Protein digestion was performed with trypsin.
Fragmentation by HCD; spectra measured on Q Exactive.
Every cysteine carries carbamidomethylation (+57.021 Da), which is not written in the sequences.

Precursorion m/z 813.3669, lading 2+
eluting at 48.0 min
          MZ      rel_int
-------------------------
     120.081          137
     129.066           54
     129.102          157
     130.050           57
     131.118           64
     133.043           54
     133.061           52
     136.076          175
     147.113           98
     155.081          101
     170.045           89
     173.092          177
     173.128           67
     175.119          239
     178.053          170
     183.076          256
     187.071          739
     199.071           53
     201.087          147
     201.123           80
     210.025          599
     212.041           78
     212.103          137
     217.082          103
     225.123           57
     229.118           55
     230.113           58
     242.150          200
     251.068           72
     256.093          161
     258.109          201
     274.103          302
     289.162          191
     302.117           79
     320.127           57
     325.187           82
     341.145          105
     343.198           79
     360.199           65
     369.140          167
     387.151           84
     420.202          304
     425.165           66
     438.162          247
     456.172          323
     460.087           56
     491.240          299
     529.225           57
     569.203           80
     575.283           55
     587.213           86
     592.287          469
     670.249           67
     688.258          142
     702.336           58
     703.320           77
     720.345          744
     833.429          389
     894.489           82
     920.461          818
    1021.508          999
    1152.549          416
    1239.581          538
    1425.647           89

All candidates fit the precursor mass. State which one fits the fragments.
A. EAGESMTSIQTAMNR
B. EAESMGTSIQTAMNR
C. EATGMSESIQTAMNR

A, namely EAGESMTSIQTAMNR. b and y ions that find a matching peak: 15 for A, 11 for B and 10 for C.

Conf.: 0.99
Fragment assignments: {"y9": 1021.508, "y8": 920.461, "y6": 720.345, "GE internal": 187.071, "y11": 1239.581, "y5": 592.287, "y10": 1152.549, "y7": 833.429, "b5-H2O": 456.172, "y3": 420.202, "GES internal": 274.103, "y4": 491.240, "b2-H2O": 183.076, "y1": 175.119, "b3": 258.109, "IQ internal": 242.150, "y2": 289.162, "a2": 173.092, "b4-H2O": 369.140, "GES-H2O internal": 256.093, "b2": 201.087, "b7-H2O": 688.258, "ES internal": 217.082, "y13": 1425.647, "b6-H2O": 587.213, "b4": 387.151, "IQT-H2O internal": 325.187, "SI internal": 201.123, "SMT-H2O internal": 302.117, "IQT internal": 343.198, "y6-NH3": 703.320, "SI-CO internal": 173.128, "y6-H2O": 702.336, "a3": 230.113, "SMT internal": 320.127, "AG internal": 129.066, "ES-H2O internal": 199.071}